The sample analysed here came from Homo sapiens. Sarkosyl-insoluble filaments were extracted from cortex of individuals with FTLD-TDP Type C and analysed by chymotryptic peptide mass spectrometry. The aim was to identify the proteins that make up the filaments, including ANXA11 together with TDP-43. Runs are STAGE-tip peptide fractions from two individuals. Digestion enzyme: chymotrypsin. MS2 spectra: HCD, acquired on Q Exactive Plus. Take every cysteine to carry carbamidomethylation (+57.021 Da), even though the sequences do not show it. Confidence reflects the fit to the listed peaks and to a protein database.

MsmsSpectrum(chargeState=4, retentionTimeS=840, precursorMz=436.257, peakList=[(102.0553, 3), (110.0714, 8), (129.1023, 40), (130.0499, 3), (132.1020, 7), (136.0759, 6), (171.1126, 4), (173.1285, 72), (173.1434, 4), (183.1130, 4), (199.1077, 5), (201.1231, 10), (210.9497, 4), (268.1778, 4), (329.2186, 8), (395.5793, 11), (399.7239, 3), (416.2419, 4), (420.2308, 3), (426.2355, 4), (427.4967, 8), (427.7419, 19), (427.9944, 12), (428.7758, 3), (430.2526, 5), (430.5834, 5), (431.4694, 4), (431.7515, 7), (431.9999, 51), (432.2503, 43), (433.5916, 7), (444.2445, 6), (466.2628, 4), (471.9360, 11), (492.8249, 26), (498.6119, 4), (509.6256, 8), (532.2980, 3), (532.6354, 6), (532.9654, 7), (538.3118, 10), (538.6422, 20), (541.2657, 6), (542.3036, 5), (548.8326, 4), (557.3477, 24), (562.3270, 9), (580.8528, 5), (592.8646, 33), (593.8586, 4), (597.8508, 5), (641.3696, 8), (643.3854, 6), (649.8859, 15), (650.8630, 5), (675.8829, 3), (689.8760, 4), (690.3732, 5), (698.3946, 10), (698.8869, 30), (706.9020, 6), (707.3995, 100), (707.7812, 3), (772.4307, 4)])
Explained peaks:
* 132.1020 = y1 +L
* 428.7758 = y7++
* 492.8249 = y8++ +K
* 557.3477 = y9++ +E
* 592.8646 = y10++ +A
* 395.5793 = y10+++
* 649.8859 = y11++ +N
* 433.5916 = y11+++
* 707.3995 = y12++ +N(+0.98)
* 471.9360 = y12+++
* 509.6256 = y13+++ +I
* 538.6422 = y14+++ +S
* 329.2186 = b3 +KSI
* 444.2445 = b4 +N(+0.98)
* 548.8326 = y9-NH3++
* 641.3696 = y11-NH3++
* 698.3946 = y12-H2O++
* 698.8869 = y12-NH3++
* 199.1077 = b2-NH3
* 426.2355 = b4-H2O
* 541.2657 = b5-NH3
* 431.7515 = p-H2O++++
* 431.9999 = p-NH3++++
* 173.1285 = internal SI-CO
* 183.1130 = internal SI-H2O
* 201.1231 = internal SI
* 102.0553 = immonium E
* 432.2503 = p-NH3++++ M+1
Possible sequences:
1. KSIN(+0.98)NAEKRGKRQVL (very strong)
PTMs: deamidation on N4
Molecular formula: C73H132N26O23
Monoisotopic mass: 1740.9959 Da
Matched intensity: 70%
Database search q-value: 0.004
Source protein: Small ribosomal subunit protein uS8 (RPS15A, P62244)
Residues: 12-26
Precursor neutral mass: 1740.999 Da
Order not shown by the fragments: R9-V14